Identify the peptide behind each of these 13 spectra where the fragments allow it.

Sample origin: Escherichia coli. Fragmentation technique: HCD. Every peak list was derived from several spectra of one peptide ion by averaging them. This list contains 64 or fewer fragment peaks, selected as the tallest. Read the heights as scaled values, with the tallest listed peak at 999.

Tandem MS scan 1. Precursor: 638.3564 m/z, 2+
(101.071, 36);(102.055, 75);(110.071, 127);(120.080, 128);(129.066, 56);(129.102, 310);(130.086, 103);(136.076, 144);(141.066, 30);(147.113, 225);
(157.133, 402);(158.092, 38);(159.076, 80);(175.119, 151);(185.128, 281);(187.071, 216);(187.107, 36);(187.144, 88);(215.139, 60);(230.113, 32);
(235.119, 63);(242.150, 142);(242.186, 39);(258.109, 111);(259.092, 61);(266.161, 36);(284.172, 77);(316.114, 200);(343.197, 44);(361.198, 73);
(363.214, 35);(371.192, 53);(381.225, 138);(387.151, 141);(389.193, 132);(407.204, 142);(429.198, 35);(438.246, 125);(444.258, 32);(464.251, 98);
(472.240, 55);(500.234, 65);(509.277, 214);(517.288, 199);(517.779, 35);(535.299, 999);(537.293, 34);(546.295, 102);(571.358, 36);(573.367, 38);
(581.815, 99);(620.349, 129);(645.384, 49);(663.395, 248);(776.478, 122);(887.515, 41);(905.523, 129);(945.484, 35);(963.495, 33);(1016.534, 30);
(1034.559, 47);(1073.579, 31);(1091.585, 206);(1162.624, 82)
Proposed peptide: LAGEEIKPGPHK
Estimated confidence: 99%
Species: Escherichia coli
Assigned peaks: 535.299 [y5] | 157.133 [a2] | 129.102 [y1-H2O] | 185.128 [b2] | 663.395 [y6] | 147.113 [y1] | 187.071 [int. GE] | 509.277 [y9-NH3++] | 1091.585 [y10] | 316.114 [int. GEE] | 242.150 [b3] | 387.151 [int. AGEE] | 381.225 [y3] | 389.193 [int. PGPH] | 905.523 [y8] | 110.071 [immonium H] | 438.246 [y4] | 776.478 [y7] | 258.109 [int. AGE] | 130.086 [y1-NH3] | 546.295 [y10++] | 581.815 [y11++] | 1162.624 [y11] | 159.076 [int. GE-CO] | 284.172 [y2] | 102.055 [immonium E] | 500.234 [b5] | 235.119 [int. PH] | 259.092 [int. EE] | 129.066 [int. AG] | 472.240 [a5] | 371.192 [b4] | 1034.559 [y9] | 343.197 [a4] | 887.515 [y8-H2O] | 242.186 [int. IK] | 266.161 [y2-H2O] | 101.071 [int. AG-CO] | 363.214 [y3-H2O] | 429.198 [int. GEEI] | 537.293 [y10-H2O++] | 444.258 [y8-H2O++] | 1073.579 [y10-H2O]

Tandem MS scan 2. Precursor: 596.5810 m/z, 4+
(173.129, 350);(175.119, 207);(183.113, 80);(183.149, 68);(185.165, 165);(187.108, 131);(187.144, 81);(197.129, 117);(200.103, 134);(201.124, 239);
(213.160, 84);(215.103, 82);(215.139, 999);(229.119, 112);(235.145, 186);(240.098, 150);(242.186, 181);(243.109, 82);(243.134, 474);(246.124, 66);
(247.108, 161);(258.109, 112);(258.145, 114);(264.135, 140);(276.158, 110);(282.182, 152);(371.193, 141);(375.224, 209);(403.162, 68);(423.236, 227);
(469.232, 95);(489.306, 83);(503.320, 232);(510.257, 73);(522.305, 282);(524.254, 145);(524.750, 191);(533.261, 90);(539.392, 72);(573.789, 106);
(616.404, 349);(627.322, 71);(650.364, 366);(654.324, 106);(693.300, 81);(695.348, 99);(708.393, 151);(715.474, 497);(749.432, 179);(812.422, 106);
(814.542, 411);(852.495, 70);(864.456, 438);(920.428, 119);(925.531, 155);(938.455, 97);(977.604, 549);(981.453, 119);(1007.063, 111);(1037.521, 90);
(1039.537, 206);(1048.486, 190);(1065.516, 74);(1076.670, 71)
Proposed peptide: LEQYFDRINQVYVVLKVEK
Estimated confidence: 99%
Species: Escherichia coli
Assigned peaks: 215.139 [a2] | 977.604 [y8] | 715.474 [y6] | 243.134 [b2] | 814.542 [y7] | 616.404 [y5] | 201.124 [int. VE-CO] | 503.320 [y4] | 375.224 [y3] | 242.186 [int. LK] | 185.165 [int. VL-CO] | 925.531 [y15++] | 240.098 [int. EQ-H2O] | 371.193 [b3] | 258.145 [y2-H2O] | 229.119 [int. VE] | 258.109 [int. EQ] | 1007.063 [y16++] | 276.158 [y2] | 654.324 [b10++] | 695.348 [b11-NH3++] | 213.160 [int. VL] | 489.306 [y8++] | 243.109 [int. NQ] | 1076.670 [y9]

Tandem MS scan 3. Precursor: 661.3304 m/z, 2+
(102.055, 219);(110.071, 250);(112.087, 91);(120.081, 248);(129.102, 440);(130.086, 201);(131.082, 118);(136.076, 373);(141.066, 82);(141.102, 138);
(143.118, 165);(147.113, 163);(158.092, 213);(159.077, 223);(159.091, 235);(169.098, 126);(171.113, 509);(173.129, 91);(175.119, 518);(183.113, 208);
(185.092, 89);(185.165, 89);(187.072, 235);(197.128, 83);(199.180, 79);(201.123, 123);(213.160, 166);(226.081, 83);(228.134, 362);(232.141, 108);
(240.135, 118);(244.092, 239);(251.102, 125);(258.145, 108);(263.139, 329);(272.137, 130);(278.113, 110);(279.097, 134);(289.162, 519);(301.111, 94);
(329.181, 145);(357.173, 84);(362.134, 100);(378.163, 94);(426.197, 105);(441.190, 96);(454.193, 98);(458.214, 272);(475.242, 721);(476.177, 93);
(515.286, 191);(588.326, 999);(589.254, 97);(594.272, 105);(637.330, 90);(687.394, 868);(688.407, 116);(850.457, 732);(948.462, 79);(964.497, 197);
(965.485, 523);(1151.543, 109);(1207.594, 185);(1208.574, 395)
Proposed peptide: LGGEN(+0.98)YVLWGGR
Estimated confidence: 99%
Species: Escherichia coli
Assigned peaks: 588.326 [y5] | 687.394 [y6] | 850.457 [y7] | 475.242 [y4] | 965.485 [y8] | 289.162 [y3] | 175.119 [y1] | 171.113 [b2] | 1208.574 [y11] | 136.076 [immonium Y] | 228.134 [b3] | 263.139 [int. YV] | 458.214 [y4-NH3] | 244.092 [int. GGE] | 159.091 [immonium W] | 187.072 [int. GE] | 159.077 [int. GE-CO] | 102.055 [immonium E] | 158.092 [y1-NH3] | 213.160 [int. VL] | 143.118 [a2] | 329.181 [a4] | 279.097 [int. N(+0.98)Y] | 272.137 [y3-NH3] | 251.102 [int. N(+0.98)Y-CO] | 688.407 [y6 isotope] | 1151.543 [y10] | 232.141 [y2] | 454.193 [b5-H2O] | 378.163 [int. N(+0.98)YV] | 112.087 [immonium R-NH3] | 185.165 [int. VL-CO] | 357.173 [b4] | 226.081 [int. GGE-H2O] | 948.462 [y8-NH3]

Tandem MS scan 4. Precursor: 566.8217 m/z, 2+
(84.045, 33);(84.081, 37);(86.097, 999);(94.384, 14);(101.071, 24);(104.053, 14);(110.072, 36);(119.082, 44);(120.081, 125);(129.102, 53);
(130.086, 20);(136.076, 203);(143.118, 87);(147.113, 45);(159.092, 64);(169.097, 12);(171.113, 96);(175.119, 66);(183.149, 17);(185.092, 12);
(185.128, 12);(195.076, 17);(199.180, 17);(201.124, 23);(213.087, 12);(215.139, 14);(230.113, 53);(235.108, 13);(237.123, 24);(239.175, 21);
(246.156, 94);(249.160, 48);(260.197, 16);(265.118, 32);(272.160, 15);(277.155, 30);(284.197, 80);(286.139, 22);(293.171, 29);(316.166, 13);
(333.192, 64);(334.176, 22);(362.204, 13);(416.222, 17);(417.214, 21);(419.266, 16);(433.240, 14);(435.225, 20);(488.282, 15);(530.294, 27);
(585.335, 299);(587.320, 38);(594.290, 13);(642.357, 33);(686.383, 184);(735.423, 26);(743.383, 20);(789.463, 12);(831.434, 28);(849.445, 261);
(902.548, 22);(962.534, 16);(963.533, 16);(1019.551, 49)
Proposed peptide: LGIYTPLEAR
Estimated confidence: 99%
Species: Escherichia coli
Assigned peaks: 86.097 [immonium L/I] | 585.335 [y5] | 849.445 [y7] | 136.076 [immonium Y] | 686.383 [y6] | 171.113 [b2] | 246.156 [y2] | 143.118 [a2] | 284.197 [b3] | 175.119 [y1] | 1019.551 [y9] | 249.160 [int. IY-CO] | 84.045 [immonium E-H2O] | 265.118 [int. YT] | 277.155 [int. IY] | 293.171 [y5++] | 831.434 [y7-H2O] | 530.294 [b5-H2O] | 237.123 [int. YT-CO] | 334.176 [int. GIY] | 435.225 [int. GIYT] | 416.222 [y7-H2O++] | 963.533 [y8 isotope] | 962.534 [y8] | 488.282 [y4]

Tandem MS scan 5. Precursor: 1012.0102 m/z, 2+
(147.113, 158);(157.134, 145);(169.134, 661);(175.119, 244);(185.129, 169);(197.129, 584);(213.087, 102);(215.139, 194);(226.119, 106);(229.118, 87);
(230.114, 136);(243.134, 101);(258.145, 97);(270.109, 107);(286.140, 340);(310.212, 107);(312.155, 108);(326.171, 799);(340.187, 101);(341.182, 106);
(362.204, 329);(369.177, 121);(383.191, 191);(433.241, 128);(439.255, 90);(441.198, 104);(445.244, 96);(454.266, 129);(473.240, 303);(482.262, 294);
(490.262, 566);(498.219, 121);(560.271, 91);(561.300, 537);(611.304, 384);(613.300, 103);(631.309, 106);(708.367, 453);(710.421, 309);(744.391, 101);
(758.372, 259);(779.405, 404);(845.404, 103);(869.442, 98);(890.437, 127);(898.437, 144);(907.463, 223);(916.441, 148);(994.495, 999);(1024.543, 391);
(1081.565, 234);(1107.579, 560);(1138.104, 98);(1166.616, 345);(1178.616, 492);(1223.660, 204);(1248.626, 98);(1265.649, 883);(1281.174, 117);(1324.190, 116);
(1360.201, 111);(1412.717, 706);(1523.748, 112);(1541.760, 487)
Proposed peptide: LGDPVEFSALSQAFAGASQK
Estimated confidence: 99%
Assigned peaks: 994.495 [y10] | 1265.649 [y13] | 326.171 [int. PVE] | 1412.717 [y14] | 169.134 [int. PV-CO] | 197.129 [int. PV] | 490.262 [y5] | 1107.579 [y11] | 561.300 [y6] | 1178.616 [y12] | 1541.760 [y15] | 708.367 [y7] | 779.405 [y8] | 611.304 [b6] | 286.140 [b3] | 362.204 [y3] | 473.240 [y5-NH3] | 482.262 [b5] | 758.372 [b7] | 907.463 [y9] | 383.191 [b4] | 185.129 [int. AL] | 147.113 [y1] | 916.441 [b9] | 157.134 [int. AL-CO] | 898.437 [b9-H2O] | 454.266 [a5] | 433.241 [y4] | 890.437 [y9-NH3] | 369.177 [int. GDPV] | 1523.748 [y15-H2O] | 312.155 [int. DPV] | 270.109 [int. GDP] | 631.309 [int. PVEFSA] | 441.198 [int. DPVE] | 845.404 [b8] | 213.087 [int. DP] | 869.442 [y17++] | 1248.626 [y13-NH3] | 258.145 [a3] | 560.271 [int. PVEFS] | 229.118 [int. VE]

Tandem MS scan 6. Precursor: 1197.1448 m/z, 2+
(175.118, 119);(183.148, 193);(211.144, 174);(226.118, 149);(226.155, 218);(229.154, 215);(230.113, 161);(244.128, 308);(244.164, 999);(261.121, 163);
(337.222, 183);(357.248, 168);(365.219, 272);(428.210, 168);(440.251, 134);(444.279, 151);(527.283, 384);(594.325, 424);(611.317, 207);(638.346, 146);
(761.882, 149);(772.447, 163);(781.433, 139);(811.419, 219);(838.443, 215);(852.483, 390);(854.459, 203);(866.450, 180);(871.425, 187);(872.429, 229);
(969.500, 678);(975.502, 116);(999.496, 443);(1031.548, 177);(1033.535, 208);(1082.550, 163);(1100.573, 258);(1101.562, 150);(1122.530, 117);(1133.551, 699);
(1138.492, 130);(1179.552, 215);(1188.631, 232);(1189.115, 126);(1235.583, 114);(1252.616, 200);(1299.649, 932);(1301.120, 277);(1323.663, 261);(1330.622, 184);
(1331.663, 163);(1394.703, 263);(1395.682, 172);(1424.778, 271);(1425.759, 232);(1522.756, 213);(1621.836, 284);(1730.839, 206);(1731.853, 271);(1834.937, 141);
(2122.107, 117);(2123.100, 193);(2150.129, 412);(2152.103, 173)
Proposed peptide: LAAEAIERDPWAAQVSQLSLPK
Estimated confidence: 90%
Species: Escherichia coli
Assigned peaks: 244.164 [y2] | 969.500 [b9] | 2150.129 [b20] | 1621.836 [b15] | 1424.778 [y13] | 1394.703 [b13] | 1323.663 [b12] | 1425.759 [y13 isotope] | 1188.631 [parent-NH3++] | 811.419 [b15++] | 226.155 [y2-H2O] | 1522.756 [b14] | 854.459 [b8] | 1252.616 [b11] | 2123.100 [a20 isotope] | 357.248 [y3] | 772.447 [y7] | 444.279 [y4] | 761.882 [b14++] | 1189.115 [parent-NH3++ isotope] | 2122.107 [a20] | 975.502 [b18++] | 1235.583 [b11-NH3]

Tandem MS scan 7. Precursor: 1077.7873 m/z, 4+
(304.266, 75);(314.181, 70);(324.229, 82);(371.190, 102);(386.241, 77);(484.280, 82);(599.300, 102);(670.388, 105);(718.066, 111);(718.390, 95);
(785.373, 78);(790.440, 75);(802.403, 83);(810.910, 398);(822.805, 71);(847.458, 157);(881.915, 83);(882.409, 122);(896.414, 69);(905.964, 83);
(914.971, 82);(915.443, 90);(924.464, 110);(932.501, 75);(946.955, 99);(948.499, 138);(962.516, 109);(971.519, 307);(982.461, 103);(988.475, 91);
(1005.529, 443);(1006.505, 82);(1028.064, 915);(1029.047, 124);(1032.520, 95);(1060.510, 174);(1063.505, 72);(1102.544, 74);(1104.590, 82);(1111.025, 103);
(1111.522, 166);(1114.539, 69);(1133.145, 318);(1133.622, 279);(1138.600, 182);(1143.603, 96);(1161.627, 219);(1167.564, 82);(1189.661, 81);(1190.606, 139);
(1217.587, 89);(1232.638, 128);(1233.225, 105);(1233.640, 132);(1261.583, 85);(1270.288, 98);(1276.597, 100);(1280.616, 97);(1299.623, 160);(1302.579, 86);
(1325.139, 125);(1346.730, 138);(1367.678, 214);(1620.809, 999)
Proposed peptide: LADLAQQLDAELHGDGDIVITGVASM(+15.99)QSAQTGHITFMVNPK
Estimated confidence: 50%
Runners-up: LADLAQQLDAELHGDGDIVITGVASMQSAQTGHITFM(+15.99)VNPK, probability 10%
Same sequence; the site is what is uncertain.
Assigned peaks, assuming the first: 1060.510 [y20++] | 1111.522 [y21++ isotope] | 882.409 [b17++ isotope] | 1111.025 [y21++] | 982.461 [y18++] | 946.955 [y17++] | 1143.603 [y10] | 881.915 [b17++] | 1167.564 [y22++] | 484.280 [b5] | 932.501 [y8-NH3] | 1102.544 [y21-NH3++] | 1114.539 [b22-H2O++]

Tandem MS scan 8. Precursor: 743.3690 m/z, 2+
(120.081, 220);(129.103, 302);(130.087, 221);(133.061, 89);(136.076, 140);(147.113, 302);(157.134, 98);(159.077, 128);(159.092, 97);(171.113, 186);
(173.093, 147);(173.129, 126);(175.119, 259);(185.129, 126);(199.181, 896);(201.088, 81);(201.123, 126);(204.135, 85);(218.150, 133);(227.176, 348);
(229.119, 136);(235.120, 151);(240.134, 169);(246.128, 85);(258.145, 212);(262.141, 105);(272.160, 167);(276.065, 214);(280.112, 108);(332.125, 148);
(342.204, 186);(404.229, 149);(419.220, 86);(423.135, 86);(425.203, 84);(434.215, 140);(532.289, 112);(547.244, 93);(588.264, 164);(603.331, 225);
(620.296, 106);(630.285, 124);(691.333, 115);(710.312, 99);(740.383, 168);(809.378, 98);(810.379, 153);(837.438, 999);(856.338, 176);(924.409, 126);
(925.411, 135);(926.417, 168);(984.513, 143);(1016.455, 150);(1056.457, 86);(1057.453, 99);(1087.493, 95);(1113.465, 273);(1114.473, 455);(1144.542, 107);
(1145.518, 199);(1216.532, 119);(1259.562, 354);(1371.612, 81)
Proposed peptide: LIDC(+57.02)FPHAQWAK
Estimated confidence: 99%
Assigned peaks: 837.438 [y7] | 199.181 [a2] | 1259.562 [y10] | 227.176 [b2] | 147.113 [y1] | 129.103 [y1-H2O] | 603.331 [y5] | 130.087 [y1-NH3] | 120.081 [immonium F] | 276.065 [int. DC(+57.02)] | 342.204 [b3] | 740.383 [y6] | 235.120 [int. PH] | 404.229 [y3] | 984.513 [y8] | 434.215 [int. PHAQ] | 229.119 [int. ID] | 218.150 [y2] | 201.123 [y2-NH3] | 630.285 [y10++] | 691.333 [int. PHAQWA] | 532.289 [y4] | 1144.542 [y9] | 620.296 [int. PHAQW] | 159.092 [immonium W] | 423.135 [int. DC(+57.02)F] | 419.220 [y7++]

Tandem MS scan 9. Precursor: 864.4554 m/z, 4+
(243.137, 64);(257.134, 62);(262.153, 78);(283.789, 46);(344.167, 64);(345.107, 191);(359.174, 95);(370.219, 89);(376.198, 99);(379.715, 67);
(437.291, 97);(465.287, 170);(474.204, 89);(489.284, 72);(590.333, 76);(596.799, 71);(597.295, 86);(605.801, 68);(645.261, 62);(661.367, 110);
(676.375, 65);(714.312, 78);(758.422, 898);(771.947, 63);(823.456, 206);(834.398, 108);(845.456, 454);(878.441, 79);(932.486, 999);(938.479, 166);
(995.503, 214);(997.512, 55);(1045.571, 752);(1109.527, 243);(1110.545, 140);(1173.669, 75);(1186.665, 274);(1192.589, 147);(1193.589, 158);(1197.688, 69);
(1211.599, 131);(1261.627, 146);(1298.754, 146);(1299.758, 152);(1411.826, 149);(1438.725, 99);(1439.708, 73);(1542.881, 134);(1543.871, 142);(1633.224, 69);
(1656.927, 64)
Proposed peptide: KIITHPNFN(+0.98)GNTLDNDIM(+15.99)LIKLSSPATLNSR
Estimated confidence: 55%
Runners-up: KIITHPNFNGNTLDN(+0.98)DIM(+15.99)LIKLSSPATLNSR, probability 10%; KIITHPNFNGN(+0.98)TLDNDIM(+15.99)LIKLSSPATLNSR, probability 10%; KIITHPN(+0.98)FNGNTLDNDIM(+15.99)LIKLSSPATLNSR, probability 10%
Same sequence; the site is what is uncertain.
Assigned peaks, assuming the first: 932.486 [y9] | 758.422 [y7] | 1045.571 [y10] | 845.456 [y8] | 345.107 [int. DND] | 465.287 [int. IITH] | 661.367 [y6] | 376.198 [y3] | 359.174 [y3-NH3] | 474.204 [int. PNFN(+0.98)] | 262.153 [y2] | 590.333 [y5] | 1173.669 [y11] | 489.284 [y4] | 379.715 [y7++] | 645.261 [int. PNFN(+0.98)GN]

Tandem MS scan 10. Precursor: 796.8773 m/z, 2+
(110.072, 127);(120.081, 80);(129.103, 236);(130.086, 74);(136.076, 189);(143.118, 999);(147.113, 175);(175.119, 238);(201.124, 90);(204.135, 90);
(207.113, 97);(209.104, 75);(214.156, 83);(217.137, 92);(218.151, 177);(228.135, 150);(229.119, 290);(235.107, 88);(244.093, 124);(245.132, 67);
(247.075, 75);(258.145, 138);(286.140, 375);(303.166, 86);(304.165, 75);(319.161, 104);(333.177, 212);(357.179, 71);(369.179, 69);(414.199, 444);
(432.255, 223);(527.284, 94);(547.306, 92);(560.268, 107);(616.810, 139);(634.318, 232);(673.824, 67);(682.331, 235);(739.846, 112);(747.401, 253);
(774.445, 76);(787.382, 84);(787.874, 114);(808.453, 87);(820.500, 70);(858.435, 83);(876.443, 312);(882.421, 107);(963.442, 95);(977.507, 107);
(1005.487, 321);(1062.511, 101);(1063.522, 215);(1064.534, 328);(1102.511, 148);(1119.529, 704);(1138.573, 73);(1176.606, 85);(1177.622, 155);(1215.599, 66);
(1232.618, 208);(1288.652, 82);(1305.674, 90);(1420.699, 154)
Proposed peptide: LDMLN(+0.98)EELSDKER
Estimated confidence: 99%
Species: Escherichia coli
Assigned peaks: 1005.487 [y8] | 876.443 [y7] | 229.119 [b2] | 747.401 [y6] | 175.119 [y1] | 634.318 [y5] | 432.255 [y3] | 1102.511 [y9-H2O] | 787.874 [parent-H2O++] | 201.124 [a2] | 858.435 [y7-H2O] | 304.165 [y2] | 673.824 [y11-H2O++]

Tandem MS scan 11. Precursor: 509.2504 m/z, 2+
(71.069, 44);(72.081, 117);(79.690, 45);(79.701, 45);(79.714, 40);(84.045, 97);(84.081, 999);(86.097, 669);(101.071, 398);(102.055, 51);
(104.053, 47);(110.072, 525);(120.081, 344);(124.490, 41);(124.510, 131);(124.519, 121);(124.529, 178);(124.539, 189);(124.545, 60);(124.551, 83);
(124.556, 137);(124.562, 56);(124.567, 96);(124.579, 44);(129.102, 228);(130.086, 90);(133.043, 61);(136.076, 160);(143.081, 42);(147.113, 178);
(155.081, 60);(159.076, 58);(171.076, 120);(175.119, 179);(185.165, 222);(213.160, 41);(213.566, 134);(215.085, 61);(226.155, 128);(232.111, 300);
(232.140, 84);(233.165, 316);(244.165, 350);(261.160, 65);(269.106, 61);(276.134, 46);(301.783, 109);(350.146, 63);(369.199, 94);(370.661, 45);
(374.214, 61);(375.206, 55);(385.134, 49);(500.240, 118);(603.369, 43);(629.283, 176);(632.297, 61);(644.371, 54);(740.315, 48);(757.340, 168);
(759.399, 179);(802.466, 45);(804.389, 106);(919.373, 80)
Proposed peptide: LFQEMHGR
Estimated confidence: 99%
Species: Escherichia coli
Assigned peaks: 86.097 [immonium L/I] | 110.072 [immonium H] | 101.071 [immonium Q] | 120.081 [immonium F] | 233.165 [a2] | 175.119 [y1] | 629.283 [y5] | 757.340 [y6] | 500.240 [y4] | 84.045 [immonium E-H2O] | 369.199 [y3] | 232.140 [y2] | 261.160 [b2] | 102.055 [immonium E] | 740.315 [y6-NH3] | 104.053 [immonium M] | 370.661 [y6-NH3++]

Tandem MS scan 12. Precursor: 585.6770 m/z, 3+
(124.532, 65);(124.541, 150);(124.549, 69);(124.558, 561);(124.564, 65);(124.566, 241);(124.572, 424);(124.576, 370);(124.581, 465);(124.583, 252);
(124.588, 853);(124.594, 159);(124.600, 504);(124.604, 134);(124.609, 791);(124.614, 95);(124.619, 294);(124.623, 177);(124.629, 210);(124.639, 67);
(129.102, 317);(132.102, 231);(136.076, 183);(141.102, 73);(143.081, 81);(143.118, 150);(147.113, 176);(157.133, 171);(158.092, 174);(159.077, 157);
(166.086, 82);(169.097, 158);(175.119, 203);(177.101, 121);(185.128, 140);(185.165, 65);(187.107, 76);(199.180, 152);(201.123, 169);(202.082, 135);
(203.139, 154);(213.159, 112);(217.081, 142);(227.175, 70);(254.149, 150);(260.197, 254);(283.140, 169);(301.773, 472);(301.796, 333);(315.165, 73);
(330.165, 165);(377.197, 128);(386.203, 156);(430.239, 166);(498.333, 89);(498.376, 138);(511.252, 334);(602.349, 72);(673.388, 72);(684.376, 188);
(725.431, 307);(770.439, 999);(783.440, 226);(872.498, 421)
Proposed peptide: KIQGIGAGFIPANLDLK
Estimated confidence: 90%
Species: Escherichia coli
Assigned peaks: 770.439 [y7] | 872.498 [b9] | 129.102 [y1-H2O] | 725.431 [b8] | 260.197 [y2] | 147.113 [y1] | 673.388 [y6] | 602.349 [y5]

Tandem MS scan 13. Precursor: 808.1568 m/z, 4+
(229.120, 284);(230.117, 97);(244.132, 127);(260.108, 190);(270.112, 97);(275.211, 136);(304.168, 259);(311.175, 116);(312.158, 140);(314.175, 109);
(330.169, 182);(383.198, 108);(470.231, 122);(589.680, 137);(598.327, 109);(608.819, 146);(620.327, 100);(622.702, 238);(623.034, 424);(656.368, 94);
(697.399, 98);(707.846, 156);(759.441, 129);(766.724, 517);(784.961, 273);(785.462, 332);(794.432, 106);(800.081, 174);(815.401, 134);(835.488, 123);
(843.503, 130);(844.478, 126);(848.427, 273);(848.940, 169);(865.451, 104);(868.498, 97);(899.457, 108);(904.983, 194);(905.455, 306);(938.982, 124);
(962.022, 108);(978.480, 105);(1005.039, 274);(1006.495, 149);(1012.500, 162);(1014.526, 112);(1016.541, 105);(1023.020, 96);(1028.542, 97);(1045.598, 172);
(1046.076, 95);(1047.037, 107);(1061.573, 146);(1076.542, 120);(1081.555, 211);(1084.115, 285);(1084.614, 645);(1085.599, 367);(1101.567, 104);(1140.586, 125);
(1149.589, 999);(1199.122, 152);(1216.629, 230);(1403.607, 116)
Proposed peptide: LDTAEFGVVPGVTDKGYYTNSFHLDVEKK
Estimated confidence: 90%
Species: Escherichia coli
Assigned peaks: 1149.589 [y20++] | 766.724 [y20+++] | 229.120 [b2] | 304.168 [int. FGV] | 1216.629 [y10] | 330.169 [b3] | 1199.122 [y21++] | 608.819 [y10++] | 312.158 [b3-H2O] | 275.211 [y2] | 815.401 [b8-H2O] | 1140.586 [y20-H2O++] | 470.231 [int. PGVTD] | 598.327 [int. PGVTDK] | 383.198 [b4-H2O] | 868.498 [y7] | 1023.020 [y17++]